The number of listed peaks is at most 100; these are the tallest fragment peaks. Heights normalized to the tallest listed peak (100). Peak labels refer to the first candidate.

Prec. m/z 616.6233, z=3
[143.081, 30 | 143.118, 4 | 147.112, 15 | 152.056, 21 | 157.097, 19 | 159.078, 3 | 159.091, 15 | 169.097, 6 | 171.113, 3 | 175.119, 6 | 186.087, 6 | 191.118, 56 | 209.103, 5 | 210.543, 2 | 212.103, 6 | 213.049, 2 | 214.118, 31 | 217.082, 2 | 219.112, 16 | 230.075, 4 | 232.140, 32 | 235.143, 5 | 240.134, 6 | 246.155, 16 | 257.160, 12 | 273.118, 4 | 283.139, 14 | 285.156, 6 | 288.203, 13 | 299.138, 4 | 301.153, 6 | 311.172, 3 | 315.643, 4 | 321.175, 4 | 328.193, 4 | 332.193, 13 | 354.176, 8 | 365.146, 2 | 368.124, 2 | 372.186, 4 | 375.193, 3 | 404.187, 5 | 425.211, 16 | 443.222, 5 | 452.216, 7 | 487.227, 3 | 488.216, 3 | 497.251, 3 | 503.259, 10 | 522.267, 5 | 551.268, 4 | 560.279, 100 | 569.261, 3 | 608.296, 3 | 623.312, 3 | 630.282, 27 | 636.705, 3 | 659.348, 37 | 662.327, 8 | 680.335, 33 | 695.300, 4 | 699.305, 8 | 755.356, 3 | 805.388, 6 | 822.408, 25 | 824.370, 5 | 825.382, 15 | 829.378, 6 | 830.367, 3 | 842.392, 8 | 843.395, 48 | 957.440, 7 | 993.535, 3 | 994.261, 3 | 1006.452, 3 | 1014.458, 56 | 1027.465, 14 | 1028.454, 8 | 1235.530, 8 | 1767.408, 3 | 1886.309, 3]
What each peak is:
ion	m/z
y1	147.112
y3	332.193
y4	522.267
y5	623.312
y6	680.335
y7	843.395
y8	1006.452
y10	1235.530
y16(3+)	569.261
b2	143.081
b3	214.118
b4	285.156
b6	443.222
b10	842.392
y2-H2O	257.160
y6-H2O	662.327
b6-H2O	425.211
b10-NH3	825.382
internal SAVN	372.186
Imm-W	159.091
Peptide call: AAAAASAVNDYYGTW(+3.99)GQK
Confidence: very likely
PTMs: oxidation to kynurenine on W15; Share of listed intensity explained: 30%; Bond coverage: 12 of 17; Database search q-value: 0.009; Source protein: C3H1-type domain-containing protein (CELE_Y53G8AR.9, Q9N3F7); Protein positions: 294-311; Protein's organism: Caenorhabditis elegans; Observed mass: 1846.848 Da; Order not fixed by the main ion series: A5-S6, A7-V8, N9-D10, G16-Q17

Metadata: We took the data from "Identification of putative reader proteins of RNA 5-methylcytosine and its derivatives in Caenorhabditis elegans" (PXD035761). The biological source of the sample is Caenorhabditis elegans. The sample: material: whole worm lysate, RNA bait pulldown; time: gravid adult; medium: NGM plates with E. coli HB101. Proteolysis was carried out with trypsin. Acquired on Q Exactive. Fragments with a clear isotope pattern were recalculated as singly charged ions.